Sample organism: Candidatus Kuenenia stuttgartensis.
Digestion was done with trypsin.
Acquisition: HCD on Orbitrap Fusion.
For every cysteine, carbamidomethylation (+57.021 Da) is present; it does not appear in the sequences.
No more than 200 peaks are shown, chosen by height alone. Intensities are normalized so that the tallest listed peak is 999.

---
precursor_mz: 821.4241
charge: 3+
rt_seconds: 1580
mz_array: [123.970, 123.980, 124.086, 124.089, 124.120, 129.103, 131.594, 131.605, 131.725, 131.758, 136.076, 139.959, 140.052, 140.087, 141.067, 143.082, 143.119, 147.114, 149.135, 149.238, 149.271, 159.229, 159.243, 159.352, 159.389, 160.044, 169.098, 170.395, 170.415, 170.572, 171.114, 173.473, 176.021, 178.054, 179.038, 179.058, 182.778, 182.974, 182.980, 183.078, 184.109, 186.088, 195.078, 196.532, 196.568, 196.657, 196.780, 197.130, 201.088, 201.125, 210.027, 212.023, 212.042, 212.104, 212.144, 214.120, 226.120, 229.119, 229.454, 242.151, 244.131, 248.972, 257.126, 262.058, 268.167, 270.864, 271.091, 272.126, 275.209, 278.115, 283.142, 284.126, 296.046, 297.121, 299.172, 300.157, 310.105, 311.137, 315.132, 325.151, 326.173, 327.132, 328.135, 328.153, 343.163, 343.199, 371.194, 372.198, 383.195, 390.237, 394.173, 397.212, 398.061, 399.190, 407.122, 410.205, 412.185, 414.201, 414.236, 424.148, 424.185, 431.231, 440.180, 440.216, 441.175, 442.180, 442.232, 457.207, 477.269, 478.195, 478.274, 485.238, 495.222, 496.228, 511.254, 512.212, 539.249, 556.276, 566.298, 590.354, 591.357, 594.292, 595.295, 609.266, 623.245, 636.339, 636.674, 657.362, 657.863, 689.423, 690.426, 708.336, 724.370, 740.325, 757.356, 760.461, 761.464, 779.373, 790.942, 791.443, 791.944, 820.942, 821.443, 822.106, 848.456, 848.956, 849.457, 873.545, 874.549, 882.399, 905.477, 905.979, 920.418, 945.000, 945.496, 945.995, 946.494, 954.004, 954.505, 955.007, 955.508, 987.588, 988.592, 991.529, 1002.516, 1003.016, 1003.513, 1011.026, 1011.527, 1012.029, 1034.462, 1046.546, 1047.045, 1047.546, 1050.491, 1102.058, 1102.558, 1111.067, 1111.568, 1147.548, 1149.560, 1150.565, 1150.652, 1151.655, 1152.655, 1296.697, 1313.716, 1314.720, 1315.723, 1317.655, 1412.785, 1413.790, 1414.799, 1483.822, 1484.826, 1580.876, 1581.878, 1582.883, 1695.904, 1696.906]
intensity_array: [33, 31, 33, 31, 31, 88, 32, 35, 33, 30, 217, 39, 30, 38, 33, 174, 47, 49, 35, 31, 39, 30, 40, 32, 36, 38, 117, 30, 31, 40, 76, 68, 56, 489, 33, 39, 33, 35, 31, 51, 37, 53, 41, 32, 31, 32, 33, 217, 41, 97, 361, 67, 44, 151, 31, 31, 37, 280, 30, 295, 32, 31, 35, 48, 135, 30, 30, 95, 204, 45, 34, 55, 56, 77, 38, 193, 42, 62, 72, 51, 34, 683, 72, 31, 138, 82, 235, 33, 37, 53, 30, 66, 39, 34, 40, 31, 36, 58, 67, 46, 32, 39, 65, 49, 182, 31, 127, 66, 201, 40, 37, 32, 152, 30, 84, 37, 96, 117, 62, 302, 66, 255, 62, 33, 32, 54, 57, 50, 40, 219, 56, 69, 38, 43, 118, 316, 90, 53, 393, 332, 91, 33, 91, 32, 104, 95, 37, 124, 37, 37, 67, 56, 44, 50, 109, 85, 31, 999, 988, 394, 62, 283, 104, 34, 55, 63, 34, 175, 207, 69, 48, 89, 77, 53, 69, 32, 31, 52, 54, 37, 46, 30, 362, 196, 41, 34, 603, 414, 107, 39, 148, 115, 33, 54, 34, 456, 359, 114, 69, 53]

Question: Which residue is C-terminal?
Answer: K, that is, lysine.

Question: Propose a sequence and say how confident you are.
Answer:
1. AAVEANPNDPAVYYNLAVLSDKK | firm

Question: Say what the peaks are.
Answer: {"129.103": "y1-H2O", "136.076": "Imm-Y", "143.082": "b2", "143.119": "internal AV-CO", "147.114": "y1", "169.098": "internal PA", "171.114": "internal AV", "183.078": "internal EA-H2O", "184.109": "internal NP-CO", "186.088": "internal AN", "201.088": "internal EA", "201.125": "internal LS", "212.104": "internal NP", "229.119": "internal VE", "242.151": "b3", "244.131": "internal DK", "268.167": "internal PAV", "275.209": "y2", "278.115": "internal YN", "283.142": "internal ANP", "284.126": "internal DPA", "297.121": "internal EAN-H2O", "299.172": "internal NLA", "300.157": "internal AVE", "315.132": "internal EAN", "327.132": "internal PND", "328.135": "internal PND isotope", "343.199": "a4", "371.194": "b4", "372.198": "b4 isotope", "383.195": "internal DPAV", "390.237": "y3", "412.185": "internal EANP", "414.201": "internal VEAN", "414.236": "a5", "424.185": "internal PNDP", "431.231": "internal PAVY", "441.175": "internal NPND", "442.180": "internal NPND isotope", "442.232": "b5", "477.269": "y4", "478.274": "y4 isotope", "495.222": "internal PNDPA", "496.228": "internal PNDPA isotope", "539.249": "b6-NH3", "556.276": "b6", "590.354": "y5", "591.357": "y5 isotope", "594.292": "internal PAVYY", "595.295": "internal PAVYY isotope", "657.362": "y11 2+", "657.863": "y11 2+ isotope", "689.423": "y6", "690.426": "y6 isotope", "708.336": "internal PAVYYN", "760.461": "y7", "761.464": "y7 isotope", "790.942": "y14 2+", "791.443": "y14 2+ isotope", "791.944": "y14 2+ 2nd isotope", "848.456": "y15 2+", "848.956": "y15 2+ isotope", "849.457": "y15 2+ 2nd isotope", "873.545": "y8", "874.549": "y8 isotope", "882.399": "b9", "905.477": "y16 2+", "905.979": "y16 2+ isotope", "945.000": "y17-H2O 2+", "945.496": "y17-NH3 2+", "945.995": "y17-NH3 2+ isotope", "946.494": "y17-NH3 2+ 2nd isotope", "954.004": "y17 2+", "954.505": "y17 2+ isotope", "955.007": "y17 2+ 2nd isotope", "955.508": "y17 2+ 3rd isotope", "987.588": "y9", "988.592": "y9 isotope", "1002.516": "y18-NH3 2+", "1003.016": "y18-NH3 2+ isotope", "1003.513": "y18-NH3 2+ 2nd isotope", "1011.026": "y18 2+", "1011.527": "y18 2+ isotope", "1012.029": "y18 2+ 2nd isotope", "1046.546": "y19 2+", "1047.045": "y19 2+ isotope", "1047.546": "y19 2+ 2nd isotope", "1050.491": "b11", "1102.058": "y20-H2O 2+", "1102.558": "y20-H2O 2+ isotope", "1111.067": "y20 2+", "1111.568": "y20 2+ isotope", "1149.560": "b12", "1150.565": "b12 isotope", "1150.652": "y10", "1151.655": "y10 isotope", "1152.655": "y10 2nd isotope", "1296.697": "y11-NH3", "1313.716": "y11", "1314.720": "y11 isotope", "1315.723": "y11 2nd isotope", "1412.785": "y12", "1413.790": "y12 isotope", "1414.799": "y12 2nd isotope", "1483.822": "y13", "1484.826": "y13 isotope", "1580.876": "y14", "1581.878": "y14 isotope", "1582.883": "y14 2nd isotope", "1695.904": "y15", "1696.906": "y15 isotope"}

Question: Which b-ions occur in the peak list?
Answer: b2, b3, b4, b5, b6, b9, b11 and b12.

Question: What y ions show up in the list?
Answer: y1, y2, y3, y4, y5, y6, y7, y8, y9, y10, y11, y12, y13, y14, y15, y16, y17, y18, y19 and y20.

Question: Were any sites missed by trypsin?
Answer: No cut occurred after K22, so the count is 1.

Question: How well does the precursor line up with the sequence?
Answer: From the calculated m/z, 821.4236, an error of +0.6 ppm follows.